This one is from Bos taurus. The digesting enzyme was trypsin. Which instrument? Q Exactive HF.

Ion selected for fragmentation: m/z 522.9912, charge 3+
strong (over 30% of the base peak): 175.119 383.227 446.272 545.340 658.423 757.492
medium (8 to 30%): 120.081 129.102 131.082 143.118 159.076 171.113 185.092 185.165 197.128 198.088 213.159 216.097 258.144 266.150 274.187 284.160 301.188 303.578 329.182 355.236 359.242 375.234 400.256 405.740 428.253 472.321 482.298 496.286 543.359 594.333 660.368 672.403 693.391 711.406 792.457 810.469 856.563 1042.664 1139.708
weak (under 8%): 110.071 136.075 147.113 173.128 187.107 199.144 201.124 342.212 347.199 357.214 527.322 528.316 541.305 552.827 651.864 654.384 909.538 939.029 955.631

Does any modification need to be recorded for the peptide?
None.

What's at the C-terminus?
Arginine, R.

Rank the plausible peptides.
ASGLVPSVVVLVATVR, 99%

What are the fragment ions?
y1 175.119 | y2 274.187 | y3 375.234 | y4 446.272 | y5 545.340 | y6 658.423 | y7 757.492 | y8 856.563 | y9 955.631 | y10 1042.664 | y11 1139.708 | b2 159.076 | b3 216.097 | b4 329.182 | b5 428.253 | b8 711.406 | b9 810.469 | b10 909.538 | y5-H2O 527.322 | y5-NH3 528.316 | b3-H2O 198.088 | b8-H2O 693.391 | b9-H2O 792.457 | a2 131.082 | a4 301.188 | a5 400.256 | internal GL-CO 143.118 | internal GL 171.113 | internal TV-CO 173.128 | internal PS 185.092 | internal LV-CO 185.165 | internal SV 187.107 | internal VP 197.128 | internal VV 199.144 | internal TV 201.124 | internal LV 213.159 | internal SGL 258.144 | internal VPS-H2O 266.150 | internal VPS 284.160 | internal SGLV 357.214 | internal VPSV 383.227 | internal PSVVV 482.298

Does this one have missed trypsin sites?
Zero missed sites.

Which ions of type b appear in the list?
b2, b3, b4, b5, b8, b9 and b10.

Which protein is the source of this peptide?
Monofunctional C1-tetrahydrofolate synthase, mitochondrial (MTHFD1L, Q0VCR7), residues 727 to 742.

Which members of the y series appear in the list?
y1, y2, y3, y4, y5, y6, y7, y8, y9, y10 and y11.